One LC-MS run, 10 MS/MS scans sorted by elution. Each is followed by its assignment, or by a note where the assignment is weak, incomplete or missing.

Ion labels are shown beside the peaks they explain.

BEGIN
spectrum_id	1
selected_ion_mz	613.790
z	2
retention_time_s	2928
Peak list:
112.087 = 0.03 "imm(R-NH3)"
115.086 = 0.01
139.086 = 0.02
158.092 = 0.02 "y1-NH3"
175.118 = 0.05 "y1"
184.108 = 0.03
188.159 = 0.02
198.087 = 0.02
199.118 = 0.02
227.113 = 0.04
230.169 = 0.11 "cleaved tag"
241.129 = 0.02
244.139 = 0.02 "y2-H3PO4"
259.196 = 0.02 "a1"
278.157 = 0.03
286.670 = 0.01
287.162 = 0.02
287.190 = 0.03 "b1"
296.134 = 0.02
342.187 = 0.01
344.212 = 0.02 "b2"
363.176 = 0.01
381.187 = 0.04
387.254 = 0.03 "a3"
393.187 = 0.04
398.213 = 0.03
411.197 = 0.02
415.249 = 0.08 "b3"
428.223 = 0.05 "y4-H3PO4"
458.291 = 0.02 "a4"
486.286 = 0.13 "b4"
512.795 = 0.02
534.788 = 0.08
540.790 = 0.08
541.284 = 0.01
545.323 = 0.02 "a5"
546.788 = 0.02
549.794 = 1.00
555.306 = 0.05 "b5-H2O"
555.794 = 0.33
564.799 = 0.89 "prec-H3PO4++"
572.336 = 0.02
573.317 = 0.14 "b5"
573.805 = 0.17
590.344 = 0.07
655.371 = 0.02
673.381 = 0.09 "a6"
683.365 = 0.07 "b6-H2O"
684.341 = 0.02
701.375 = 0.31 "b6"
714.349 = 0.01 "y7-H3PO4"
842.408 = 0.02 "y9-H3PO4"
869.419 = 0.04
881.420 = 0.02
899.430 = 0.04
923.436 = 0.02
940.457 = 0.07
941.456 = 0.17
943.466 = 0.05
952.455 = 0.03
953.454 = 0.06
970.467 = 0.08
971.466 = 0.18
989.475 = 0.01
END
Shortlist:
  (tmt)-GGAASQPSS(ph)R (prob. 0.75)
  (tmt)-GGAASQPS(ph)SR (prob. 0.20)
These differ only in where the modification sits.

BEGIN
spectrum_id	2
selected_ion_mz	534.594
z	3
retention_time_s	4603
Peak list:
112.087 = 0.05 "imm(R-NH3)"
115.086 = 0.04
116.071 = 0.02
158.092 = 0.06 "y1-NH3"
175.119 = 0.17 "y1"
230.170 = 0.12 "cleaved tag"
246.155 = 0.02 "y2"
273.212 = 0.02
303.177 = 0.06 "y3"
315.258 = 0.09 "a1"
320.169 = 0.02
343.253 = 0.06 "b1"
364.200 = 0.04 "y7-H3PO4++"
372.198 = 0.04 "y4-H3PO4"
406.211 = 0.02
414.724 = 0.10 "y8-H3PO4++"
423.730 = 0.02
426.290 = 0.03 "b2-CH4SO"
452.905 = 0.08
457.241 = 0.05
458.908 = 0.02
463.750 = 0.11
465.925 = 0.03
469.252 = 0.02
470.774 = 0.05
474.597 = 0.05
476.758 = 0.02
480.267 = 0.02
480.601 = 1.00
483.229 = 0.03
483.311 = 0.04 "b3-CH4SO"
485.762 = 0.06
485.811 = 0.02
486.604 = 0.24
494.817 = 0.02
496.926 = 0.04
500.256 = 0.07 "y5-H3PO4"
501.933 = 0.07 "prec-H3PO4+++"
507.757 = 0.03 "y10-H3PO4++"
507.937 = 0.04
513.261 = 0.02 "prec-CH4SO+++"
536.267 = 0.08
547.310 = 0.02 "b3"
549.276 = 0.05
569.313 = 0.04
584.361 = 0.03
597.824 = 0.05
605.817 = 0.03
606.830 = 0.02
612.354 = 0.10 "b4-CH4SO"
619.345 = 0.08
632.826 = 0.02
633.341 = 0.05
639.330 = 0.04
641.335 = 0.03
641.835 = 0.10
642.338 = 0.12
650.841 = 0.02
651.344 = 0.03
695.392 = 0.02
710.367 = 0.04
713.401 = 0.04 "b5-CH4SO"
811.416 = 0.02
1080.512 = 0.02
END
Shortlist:
  (tmt)-LM(ox)GETARQS(ph)GAR (prob. 0.98)
Monoisotopic mass: 1600.7595 Da

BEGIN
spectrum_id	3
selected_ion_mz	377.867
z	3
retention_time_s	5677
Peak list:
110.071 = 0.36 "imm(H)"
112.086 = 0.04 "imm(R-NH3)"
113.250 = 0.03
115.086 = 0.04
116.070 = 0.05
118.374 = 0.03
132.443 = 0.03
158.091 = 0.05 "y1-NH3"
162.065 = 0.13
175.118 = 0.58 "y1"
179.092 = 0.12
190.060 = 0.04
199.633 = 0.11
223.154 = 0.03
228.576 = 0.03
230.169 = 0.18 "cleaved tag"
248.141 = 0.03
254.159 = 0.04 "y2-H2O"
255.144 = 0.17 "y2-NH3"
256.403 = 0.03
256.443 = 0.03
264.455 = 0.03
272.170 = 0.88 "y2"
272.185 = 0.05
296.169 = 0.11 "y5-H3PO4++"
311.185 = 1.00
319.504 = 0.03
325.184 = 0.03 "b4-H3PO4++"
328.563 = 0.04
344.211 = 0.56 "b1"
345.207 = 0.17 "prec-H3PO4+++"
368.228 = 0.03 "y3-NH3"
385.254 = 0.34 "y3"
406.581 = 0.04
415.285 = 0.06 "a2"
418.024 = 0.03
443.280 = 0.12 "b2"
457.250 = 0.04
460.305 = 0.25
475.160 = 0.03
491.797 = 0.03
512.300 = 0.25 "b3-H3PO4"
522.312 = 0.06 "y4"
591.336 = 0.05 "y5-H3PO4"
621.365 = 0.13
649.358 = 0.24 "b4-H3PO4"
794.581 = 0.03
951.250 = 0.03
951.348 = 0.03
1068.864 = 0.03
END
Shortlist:
  (tmt)-NVS(ph)HIPR (prob. 0.99)
Monoisotopic mass: 1130.5800 Da

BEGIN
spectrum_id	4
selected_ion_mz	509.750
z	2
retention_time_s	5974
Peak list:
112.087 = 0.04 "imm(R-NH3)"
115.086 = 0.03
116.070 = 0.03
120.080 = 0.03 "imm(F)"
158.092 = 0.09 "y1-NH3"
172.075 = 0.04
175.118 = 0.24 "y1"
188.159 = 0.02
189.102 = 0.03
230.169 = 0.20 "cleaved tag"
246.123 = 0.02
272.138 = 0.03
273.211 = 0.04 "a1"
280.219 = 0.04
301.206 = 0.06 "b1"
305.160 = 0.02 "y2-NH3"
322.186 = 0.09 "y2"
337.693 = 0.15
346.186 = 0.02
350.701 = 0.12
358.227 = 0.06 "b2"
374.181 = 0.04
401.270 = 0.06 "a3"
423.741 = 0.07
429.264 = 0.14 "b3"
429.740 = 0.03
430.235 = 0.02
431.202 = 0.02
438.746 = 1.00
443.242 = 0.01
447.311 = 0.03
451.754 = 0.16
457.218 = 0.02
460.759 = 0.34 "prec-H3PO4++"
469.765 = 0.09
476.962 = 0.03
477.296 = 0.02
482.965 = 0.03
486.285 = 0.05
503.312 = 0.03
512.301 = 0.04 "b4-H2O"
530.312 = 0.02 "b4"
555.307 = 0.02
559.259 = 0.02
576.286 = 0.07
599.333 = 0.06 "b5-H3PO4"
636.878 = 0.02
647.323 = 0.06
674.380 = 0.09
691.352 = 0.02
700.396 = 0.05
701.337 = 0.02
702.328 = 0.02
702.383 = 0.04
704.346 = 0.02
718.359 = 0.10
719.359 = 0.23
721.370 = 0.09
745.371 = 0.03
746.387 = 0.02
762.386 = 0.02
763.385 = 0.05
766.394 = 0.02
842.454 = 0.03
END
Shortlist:
  (tmt)-AGATS(ph)FR (prob. 0.90)
  (tmt)-AGAT(ph)SFR (prob. 0.10)
These differ only in where the modification sits.
Monoisotopic mass: 1017.4848 Da

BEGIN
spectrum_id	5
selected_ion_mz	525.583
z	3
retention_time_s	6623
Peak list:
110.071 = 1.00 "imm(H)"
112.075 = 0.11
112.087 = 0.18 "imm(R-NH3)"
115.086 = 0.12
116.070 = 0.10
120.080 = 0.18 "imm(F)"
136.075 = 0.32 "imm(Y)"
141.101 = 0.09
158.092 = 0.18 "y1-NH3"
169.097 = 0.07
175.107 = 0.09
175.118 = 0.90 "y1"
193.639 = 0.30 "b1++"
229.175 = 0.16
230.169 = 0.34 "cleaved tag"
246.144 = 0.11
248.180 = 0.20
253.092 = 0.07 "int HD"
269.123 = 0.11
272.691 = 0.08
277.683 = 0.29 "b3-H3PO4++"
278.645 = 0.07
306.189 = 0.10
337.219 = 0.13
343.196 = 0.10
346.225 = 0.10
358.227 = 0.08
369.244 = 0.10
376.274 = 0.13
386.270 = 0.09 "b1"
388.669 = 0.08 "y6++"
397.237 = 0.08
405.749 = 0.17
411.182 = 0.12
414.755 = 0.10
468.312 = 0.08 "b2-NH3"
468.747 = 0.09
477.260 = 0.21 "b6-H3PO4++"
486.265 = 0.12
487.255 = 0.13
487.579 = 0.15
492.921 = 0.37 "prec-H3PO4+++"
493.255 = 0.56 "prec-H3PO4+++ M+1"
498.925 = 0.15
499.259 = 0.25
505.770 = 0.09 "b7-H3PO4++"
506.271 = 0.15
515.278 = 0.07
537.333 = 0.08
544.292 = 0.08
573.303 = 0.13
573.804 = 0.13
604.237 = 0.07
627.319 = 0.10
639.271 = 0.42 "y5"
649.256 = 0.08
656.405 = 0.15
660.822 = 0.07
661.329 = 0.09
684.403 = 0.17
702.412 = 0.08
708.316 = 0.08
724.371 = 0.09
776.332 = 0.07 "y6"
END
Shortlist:
  (tmt)-RVS(ph)FHDGYER (prob. 0.99)
Monoisotopic mass: 1573.7241 Da

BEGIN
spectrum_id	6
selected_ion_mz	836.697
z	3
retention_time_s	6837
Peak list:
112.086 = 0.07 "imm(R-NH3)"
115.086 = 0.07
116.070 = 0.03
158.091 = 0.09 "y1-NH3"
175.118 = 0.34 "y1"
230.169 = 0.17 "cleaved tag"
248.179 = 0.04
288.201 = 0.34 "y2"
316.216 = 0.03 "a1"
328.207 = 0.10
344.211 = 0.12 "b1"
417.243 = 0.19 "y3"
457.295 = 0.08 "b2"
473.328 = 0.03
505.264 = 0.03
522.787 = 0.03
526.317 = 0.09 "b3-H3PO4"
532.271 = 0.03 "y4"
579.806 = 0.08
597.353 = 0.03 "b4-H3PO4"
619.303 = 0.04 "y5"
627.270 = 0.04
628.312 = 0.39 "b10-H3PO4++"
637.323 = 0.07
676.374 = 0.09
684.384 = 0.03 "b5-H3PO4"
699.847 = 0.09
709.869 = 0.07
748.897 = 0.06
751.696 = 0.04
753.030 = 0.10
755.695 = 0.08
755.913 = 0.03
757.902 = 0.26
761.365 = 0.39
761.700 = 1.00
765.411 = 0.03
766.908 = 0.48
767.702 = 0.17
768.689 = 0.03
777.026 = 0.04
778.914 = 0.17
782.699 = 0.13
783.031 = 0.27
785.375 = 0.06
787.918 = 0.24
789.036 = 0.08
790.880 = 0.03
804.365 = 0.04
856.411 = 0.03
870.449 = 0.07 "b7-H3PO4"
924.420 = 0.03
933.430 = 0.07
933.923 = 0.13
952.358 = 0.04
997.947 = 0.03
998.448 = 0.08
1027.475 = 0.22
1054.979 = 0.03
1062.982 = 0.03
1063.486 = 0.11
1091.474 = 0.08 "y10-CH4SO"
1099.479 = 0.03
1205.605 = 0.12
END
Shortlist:
  (tmt)-NLS(ph)ASGERNDGNAM(ox)M(ox)SDEIR (prob. 0.80)
  (tmt)-NLSAS(ph)GERNDGNAM(ox)M(ox)SDEIR (prob. 0.15)
These differ only in where the modification sits.

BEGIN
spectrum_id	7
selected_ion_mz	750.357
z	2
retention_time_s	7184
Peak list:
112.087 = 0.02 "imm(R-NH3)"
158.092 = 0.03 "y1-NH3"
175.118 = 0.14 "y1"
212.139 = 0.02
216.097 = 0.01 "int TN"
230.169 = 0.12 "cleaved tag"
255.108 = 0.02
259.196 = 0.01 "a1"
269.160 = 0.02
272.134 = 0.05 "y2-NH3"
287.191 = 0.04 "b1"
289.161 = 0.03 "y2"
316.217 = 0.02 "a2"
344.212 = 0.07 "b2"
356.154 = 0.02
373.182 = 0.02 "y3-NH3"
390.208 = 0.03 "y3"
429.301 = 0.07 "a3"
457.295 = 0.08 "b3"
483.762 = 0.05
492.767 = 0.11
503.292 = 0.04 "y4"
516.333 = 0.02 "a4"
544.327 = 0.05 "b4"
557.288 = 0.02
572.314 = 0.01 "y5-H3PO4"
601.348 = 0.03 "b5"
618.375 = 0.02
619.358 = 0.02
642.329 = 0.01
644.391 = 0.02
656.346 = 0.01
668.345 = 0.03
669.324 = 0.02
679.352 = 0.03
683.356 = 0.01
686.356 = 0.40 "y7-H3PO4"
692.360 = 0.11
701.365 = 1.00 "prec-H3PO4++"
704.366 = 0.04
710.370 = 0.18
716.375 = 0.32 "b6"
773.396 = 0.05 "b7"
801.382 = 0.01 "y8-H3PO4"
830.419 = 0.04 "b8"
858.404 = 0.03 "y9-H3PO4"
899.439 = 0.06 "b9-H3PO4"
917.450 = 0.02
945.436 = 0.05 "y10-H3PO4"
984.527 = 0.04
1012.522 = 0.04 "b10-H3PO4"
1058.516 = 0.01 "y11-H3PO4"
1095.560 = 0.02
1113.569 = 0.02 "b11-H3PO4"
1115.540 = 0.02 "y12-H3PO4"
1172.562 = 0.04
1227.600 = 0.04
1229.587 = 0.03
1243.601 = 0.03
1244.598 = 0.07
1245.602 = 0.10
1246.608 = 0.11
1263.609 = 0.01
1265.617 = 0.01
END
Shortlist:
  (tmt)-GGLSGDGGS(ph)LTNR (prob. 0.99)
Monoisotopic mass: 1498.6980 Da

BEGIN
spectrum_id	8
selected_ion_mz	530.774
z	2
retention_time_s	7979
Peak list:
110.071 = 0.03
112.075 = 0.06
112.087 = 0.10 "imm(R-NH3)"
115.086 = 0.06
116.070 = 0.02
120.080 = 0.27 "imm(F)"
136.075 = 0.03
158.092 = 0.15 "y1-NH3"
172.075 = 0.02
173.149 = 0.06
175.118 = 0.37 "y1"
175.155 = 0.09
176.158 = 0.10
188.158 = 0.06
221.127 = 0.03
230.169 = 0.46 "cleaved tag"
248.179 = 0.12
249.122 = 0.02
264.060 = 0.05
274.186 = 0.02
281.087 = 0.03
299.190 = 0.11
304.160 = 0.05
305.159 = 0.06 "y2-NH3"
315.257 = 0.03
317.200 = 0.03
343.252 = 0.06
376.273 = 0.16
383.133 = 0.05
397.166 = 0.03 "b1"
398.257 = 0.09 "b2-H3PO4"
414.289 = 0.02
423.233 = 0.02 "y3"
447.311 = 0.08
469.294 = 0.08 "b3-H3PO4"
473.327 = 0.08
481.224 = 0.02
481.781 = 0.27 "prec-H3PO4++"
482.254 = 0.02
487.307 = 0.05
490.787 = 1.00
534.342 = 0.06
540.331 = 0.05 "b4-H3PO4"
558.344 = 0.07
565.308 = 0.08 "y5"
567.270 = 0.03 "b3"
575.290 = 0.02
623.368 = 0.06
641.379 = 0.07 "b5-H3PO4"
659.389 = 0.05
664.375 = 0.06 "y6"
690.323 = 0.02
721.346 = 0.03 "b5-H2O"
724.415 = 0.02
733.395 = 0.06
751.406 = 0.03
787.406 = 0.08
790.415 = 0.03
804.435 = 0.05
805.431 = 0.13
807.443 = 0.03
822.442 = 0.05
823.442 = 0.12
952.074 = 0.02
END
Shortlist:
  (tmt)-S(ph)VAATFR (prob. 0.99)
Monoisotopic mass: 1059.5317 Da

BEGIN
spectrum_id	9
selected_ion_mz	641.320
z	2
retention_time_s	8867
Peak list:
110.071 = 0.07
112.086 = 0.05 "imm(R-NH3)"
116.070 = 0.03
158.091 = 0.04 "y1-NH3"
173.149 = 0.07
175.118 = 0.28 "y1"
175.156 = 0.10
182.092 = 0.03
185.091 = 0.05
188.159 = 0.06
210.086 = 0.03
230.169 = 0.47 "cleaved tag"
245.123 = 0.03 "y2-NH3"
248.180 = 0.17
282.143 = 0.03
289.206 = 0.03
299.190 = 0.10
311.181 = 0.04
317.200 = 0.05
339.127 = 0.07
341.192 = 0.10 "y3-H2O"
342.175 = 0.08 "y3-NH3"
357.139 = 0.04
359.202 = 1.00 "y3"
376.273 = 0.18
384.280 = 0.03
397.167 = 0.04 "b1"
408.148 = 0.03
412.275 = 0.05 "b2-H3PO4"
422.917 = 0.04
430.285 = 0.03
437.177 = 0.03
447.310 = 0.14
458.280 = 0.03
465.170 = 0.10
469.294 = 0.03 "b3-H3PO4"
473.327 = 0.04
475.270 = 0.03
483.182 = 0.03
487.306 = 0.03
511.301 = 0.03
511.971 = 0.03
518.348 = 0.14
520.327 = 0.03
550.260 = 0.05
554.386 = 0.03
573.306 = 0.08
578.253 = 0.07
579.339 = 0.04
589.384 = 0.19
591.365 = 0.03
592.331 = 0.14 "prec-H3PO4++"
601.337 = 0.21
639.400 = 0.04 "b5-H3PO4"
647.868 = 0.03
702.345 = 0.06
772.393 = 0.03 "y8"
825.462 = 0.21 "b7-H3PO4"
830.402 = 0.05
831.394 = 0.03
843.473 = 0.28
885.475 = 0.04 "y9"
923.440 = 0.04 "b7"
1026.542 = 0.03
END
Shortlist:
  (tmt)-S(ph)LGLGADPSR (prob. 0.90)
Monoisotopic mass: 1280.6329 Da

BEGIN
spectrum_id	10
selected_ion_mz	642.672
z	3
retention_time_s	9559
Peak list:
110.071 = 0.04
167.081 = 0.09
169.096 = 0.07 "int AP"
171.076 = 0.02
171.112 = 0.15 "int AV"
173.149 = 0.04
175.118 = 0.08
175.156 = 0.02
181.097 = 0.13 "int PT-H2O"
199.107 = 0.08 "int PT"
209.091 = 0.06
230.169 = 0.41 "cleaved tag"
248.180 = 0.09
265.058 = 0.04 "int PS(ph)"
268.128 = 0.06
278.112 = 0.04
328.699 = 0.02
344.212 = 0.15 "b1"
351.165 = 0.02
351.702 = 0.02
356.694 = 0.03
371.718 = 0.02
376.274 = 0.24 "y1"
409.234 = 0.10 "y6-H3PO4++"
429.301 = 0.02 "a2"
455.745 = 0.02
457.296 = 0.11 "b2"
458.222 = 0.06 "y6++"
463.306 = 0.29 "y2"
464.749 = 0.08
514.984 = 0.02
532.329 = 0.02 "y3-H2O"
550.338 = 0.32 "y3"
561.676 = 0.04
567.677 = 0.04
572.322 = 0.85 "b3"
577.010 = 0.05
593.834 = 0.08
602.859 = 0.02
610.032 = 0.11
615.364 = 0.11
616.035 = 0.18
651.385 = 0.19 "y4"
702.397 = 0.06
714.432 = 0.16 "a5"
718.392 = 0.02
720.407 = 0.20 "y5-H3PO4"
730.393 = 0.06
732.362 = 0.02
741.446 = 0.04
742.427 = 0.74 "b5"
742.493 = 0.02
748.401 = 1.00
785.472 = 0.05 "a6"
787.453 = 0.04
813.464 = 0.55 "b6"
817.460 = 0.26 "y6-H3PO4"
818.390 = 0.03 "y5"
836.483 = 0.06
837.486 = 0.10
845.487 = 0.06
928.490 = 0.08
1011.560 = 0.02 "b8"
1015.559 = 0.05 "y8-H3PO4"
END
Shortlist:
  (tmt)-NLDAVAPTPS(ph)TSSK(tmt) (prob. 0.98)
Monoisotopic mass: 1924.9913 Da

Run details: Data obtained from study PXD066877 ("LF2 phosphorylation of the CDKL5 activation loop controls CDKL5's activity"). Source species: Chlamydomonas reinhardtii. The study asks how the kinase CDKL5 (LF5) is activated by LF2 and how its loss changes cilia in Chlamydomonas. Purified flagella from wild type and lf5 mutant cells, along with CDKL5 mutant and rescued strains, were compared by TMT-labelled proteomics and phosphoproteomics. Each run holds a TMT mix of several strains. Digestion enzyme: trypsin. MS2 fragmentation method: HCD.